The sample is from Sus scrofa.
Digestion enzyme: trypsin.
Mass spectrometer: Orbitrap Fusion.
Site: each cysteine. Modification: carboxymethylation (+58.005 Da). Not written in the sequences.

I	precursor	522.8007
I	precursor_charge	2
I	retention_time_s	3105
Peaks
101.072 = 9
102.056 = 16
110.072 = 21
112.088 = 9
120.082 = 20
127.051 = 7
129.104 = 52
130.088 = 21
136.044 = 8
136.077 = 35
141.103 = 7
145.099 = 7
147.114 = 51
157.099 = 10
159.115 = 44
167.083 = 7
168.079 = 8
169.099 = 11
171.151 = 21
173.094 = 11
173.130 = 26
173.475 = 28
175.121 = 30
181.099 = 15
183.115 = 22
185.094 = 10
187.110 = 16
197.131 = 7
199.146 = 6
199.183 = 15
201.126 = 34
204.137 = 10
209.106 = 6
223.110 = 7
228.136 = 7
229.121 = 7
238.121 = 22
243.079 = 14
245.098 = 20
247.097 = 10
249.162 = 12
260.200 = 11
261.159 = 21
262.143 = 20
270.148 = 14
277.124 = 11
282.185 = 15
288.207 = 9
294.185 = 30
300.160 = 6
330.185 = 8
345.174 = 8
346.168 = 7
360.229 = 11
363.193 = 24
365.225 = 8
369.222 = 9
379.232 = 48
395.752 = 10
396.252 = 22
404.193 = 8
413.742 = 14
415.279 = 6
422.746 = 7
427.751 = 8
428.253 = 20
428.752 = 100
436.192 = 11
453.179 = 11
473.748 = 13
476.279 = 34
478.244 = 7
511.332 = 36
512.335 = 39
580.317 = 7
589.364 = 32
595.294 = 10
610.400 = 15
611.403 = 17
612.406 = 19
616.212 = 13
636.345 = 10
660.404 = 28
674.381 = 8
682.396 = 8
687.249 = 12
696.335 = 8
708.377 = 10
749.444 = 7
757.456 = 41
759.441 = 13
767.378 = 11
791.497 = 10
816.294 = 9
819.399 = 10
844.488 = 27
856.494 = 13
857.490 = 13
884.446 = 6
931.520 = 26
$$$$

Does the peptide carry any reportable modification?
No modification to report.

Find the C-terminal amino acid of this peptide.
Lysine, K.

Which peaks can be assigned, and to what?
147.114,y1 +K
262.143,y2 +D
363.193,y3 +T
476.279,y4 +I
589.364,y5 +I
660.404,y6 +A
757.456,y7 +P
379.232,y7^2
844.488,y8 +S
422.746,y8^2
931.520,y9 +S
201.126,b2 +LS
129.104,y1-18
130.088,y1-17
346.168,y3-17
413.742,y8-18^2
183.115,b2-18
270.148,b3-18
173.130,a2
282.185,int PAI

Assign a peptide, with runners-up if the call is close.
LSSPAIITDK
Reliability: near certain

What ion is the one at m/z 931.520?
The peak at m/z 931.520 is y9: the last 9 residues (SSPAIITDK), charge 1+.

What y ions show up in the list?
y1, y2, y3, y4, y5, y6, y7, y8 and y9.

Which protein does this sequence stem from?
Plasminogen (PLG, P06867), residues 670 to 679 (not unique: other genes encoding it, 7).